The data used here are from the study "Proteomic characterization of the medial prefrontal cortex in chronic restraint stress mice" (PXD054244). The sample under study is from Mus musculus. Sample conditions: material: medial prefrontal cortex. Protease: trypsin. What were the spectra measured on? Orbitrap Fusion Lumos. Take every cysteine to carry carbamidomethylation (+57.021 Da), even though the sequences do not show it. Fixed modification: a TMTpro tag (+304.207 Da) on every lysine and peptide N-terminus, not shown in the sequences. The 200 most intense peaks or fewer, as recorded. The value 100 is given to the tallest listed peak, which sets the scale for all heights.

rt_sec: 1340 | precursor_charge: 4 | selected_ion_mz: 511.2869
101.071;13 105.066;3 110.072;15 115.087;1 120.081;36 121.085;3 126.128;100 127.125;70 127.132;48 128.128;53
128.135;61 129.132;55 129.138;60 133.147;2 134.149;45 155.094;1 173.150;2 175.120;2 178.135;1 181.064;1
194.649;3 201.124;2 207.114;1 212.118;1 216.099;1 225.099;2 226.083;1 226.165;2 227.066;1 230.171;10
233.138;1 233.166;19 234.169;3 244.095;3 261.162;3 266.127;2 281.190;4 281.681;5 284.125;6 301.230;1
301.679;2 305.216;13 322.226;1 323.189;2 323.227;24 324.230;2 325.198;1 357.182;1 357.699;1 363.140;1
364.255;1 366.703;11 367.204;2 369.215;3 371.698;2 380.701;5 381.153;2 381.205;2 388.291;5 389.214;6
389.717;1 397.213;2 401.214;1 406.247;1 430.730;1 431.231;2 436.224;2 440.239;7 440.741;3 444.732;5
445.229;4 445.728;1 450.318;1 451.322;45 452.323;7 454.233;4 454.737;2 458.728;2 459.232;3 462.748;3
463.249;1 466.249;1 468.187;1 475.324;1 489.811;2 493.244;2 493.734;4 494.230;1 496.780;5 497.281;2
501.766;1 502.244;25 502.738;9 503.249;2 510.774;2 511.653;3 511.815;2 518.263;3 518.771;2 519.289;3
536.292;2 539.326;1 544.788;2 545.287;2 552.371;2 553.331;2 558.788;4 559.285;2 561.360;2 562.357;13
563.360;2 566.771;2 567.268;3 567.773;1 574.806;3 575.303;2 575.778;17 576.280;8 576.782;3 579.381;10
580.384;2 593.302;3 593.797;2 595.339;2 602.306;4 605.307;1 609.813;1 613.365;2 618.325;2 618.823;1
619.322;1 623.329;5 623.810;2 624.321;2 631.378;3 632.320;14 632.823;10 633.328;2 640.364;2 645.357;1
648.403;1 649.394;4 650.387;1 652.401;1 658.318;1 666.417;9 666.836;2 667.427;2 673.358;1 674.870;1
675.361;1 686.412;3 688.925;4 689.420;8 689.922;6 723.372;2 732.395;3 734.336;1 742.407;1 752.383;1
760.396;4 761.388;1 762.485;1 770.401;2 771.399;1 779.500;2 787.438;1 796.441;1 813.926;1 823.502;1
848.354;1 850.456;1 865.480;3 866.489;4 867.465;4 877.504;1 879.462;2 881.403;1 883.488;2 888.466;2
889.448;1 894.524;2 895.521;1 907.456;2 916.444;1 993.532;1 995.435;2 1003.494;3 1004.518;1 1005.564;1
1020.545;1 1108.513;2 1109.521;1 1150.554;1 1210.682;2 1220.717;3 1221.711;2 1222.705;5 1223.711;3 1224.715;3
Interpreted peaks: reporter = 126.128; reporter = 127.125; reporter = 128.135; reporter = 129.138; reporter = 129.132; reporter = 128.128; reporter = 127.132; reporter = 134.149; y1 = 451.322; imm. F = 120.081; imm. H = 110.072; b9++ = 632.320; y2-NH3 = 562.357; imm. Q = 101.071; whole tag = 305.216; b9++ M+1 = 632.823; y2 = 579.381; y3 = 666.417; y1 M+1 = 452.323; y2-NH3++ = 281.681; b8++ = 574.806; b6-H2O = 865.480; imm. F M+1 = 121.085; b9++ M+2 = 633.328; y2-NH3 M+1 = 563.360; y1++ = 226.165; y5 = 894.524; y2 M+1 = 580.384; b9-NH3++ = 623.810; HQD internal = 381.153; b11-H2O++ = 723.372; y4 = 779.500; reporter = 133.147; b8++ M+1 = 575.303; b6 = 883.488; SHQD internal = 468.187; y6-NH3 = 1005.564; y3-H2O = 648.403; y5-NH3 = 877.504; y5 M+1 = 895.521; b3 = 652.401; b7 = 1020.545; y3-NH3++ = 325.198
Best hit: IFSGSSHQDLSQK
Estimated confidence: 50%
Could also be: LFSGSSHQDLSQK (prob. 50%)
Measured neutral mass: 2041.118 Da